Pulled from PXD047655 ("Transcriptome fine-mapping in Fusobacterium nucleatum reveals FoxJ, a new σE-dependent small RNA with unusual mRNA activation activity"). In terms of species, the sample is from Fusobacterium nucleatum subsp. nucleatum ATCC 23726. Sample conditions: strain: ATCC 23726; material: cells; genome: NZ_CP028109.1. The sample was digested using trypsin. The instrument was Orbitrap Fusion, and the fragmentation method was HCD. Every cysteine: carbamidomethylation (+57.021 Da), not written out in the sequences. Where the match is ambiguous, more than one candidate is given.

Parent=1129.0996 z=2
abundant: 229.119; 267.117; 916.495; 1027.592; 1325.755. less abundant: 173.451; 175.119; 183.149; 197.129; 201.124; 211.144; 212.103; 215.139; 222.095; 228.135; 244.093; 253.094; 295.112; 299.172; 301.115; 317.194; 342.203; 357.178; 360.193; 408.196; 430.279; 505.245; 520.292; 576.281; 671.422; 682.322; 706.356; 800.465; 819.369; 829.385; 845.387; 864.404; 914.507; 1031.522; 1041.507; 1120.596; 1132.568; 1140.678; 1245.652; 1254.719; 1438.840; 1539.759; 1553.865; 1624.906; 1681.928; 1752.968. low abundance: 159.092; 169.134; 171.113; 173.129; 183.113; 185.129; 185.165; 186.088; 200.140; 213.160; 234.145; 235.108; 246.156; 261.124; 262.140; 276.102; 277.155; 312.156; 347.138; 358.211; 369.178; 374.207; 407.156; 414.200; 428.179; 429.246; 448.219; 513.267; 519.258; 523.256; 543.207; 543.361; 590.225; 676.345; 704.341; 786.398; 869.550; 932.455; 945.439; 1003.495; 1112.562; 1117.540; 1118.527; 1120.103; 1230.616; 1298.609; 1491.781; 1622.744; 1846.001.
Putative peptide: KTSGMAGADLANILNEGAILAAR (95%)
Chemical formula: C95H165N29O32S
Precursor error: -2.2 ppm
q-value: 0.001
Protein match: ATP-dependent zinc metalloprotease FtsH (hflB, D5RDE4)
Measured neutral mass: 2256.185 Da
Order taken from the database: K1-G4, G17-A18
Annotated peaks: 175.119 -> y1, 246.156 -> y2, 317.194 -> y3, 430.279 -> y4, 543.361 -> y5, 671.422 -> y7, 800.465 -> y8, 914.507 -> y9, 1027.592 -> y10, 1140.678 -> y11, 1254.719 -> y12, 1325.755 -> y13, 1438.840 -> y14, 1553.865 -> y15, 1624.906 -> y16, 1681.928 -> y17, 1752.968 -> y18, 374.207 -> b4, 505.245 -> b5, 576.281 -> b6, 704.341 -> b8, 819.369 -> b9, 932.455 -> b10, 1003.495 -> b11, 1117.540 -> b12, 1230.616 -> b13, 299.172 -> b3-18, 357.178 -> b4-17, 676.345 -> a8, 1120.103 -> parent-18^2, 1120.596 -> parent-17^2, 244.093 -> internal GAD, 276.102 -> internal SGM, 301.115 -> internal NEG, 347.138 -> internal SGMA, 414.200 -> internal DLAN